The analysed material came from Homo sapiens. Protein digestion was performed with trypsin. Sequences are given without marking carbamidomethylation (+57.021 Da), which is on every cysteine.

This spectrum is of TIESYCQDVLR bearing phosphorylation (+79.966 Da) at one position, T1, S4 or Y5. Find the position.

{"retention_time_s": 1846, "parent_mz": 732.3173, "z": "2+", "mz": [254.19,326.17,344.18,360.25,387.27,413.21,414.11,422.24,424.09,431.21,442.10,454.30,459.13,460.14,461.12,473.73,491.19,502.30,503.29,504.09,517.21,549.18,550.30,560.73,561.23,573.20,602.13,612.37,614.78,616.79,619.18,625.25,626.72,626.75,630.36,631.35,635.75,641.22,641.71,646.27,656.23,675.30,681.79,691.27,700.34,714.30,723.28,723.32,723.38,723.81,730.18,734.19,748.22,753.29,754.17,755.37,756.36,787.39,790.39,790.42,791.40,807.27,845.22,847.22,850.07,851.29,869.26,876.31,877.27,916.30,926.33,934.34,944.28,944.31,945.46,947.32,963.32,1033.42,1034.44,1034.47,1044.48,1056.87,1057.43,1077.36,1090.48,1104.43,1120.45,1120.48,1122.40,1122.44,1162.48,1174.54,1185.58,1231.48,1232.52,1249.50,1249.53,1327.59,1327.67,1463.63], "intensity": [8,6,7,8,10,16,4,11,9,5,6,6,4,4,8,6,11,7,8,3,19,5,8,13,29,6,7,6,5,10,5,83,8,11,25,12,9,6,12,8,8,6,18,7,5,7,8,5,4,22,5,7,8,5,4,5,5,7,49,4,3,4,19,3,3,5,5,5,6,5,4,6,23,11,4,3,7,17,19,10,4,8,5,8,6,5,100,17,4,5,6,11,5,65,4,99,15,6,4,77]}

Ion(s) b4 at 431.21, y7++ at 517.21 and y7 at 1033.42: match for Y5, no match for S4. Checked against y9++ at 625.25, y8 at 1120.45 and y9 at 1249.50: Y5 fits, no fit for T1. The modification resides on Y5; written in full, TIESY[+79.9663]CQDVLR.

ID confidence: confident, 99%
Assignments:
326.17 b3-H2O
344.18 b3
387.27 y3
413.21 b4-H2O
431.21 b4
502.30 y4
517.21 y7++
560.73 y8++
573.20 int(IESY[+79.9663])
625.25 y9++
630.36 y5
656.23 b5-H2O
681.79 y10++
723.32 p-H2O++
723.81 p-NH3++
790.39 y6
944.31 b7-H2O
1033.42 y7
1077.36 b8
1120.45 y8
1231.48 y9-H2O
1249.50 y9
1463.63 p